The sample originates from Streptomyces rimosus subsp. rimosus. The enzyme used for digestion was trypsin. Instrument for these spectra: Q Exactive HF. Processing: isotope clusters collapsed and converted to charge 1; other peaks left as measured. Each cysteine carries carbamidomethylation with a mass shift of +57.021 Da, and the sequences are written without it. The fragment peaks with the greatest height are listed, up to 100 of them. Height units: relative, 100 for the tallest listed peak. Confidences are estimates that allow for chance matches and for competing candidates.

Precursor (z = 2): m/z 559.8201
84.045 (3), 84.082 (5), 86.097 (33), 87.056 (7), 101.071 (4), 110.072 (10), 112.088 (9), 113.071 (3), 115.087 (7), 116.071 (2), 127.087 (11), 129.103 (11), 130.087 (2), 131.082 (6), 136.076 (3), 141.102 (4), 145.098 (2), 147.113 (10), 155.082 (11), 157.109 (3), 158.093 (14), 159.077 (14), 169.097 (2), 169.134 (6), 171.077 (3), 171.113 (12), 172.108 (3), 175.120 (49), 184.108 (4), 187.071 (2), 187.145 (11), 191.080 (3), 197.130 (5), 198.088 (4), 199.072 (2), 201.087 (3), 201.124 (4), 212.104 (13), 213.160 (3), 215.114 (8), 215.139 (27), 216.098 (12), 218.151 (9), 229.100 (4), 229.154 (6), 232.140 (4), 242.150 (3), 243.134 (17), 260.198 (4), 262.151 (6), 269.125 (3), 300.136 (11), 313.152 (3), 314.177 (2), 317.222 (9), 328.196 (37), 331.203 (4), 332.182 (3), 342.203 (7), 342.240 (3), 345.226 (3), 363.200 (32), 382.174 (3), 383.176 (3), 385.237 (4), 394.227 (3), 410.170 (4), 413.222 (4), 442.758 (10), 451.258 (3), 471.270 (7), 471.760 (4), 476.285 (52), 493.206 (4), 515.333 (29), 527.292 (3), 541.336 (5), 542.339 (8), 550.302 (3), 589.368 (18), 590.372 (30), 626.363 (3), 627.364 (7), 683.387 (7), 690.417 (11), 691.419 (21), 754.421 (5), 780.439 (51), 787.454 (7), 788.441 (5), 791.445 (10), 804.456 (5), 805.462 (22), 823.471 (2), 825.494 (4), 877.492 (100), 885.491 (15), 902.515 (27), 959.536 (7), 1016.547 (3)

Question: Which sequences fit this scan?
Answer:
1) LGAPPGPSGPLR, 0.99

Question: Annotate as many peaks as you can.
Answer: 175.120 (y1), 626.363 (y6), 683.387 (y7), 780.439 (y8), 877.492 (y9), 171.113 (b2), 242.150 (b3), 157.109 (y1-H2O), 158.093 (y1-NH3), 86.097 (imm(L/I)), 112.088 (imm(R-NH3))

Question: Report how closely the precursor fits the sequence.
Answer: The expected m/z is 559.8195, making the error +1.1 ppm.

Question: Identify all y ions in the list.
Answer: y1, y6, y7, y8 and y9.

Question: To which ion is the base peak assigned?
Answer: m/z 877.492 is due to y9, that is, the last 9 residues (PPGPSGPLR), charge 1+.

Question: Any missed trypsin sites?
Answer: The peptide contains none.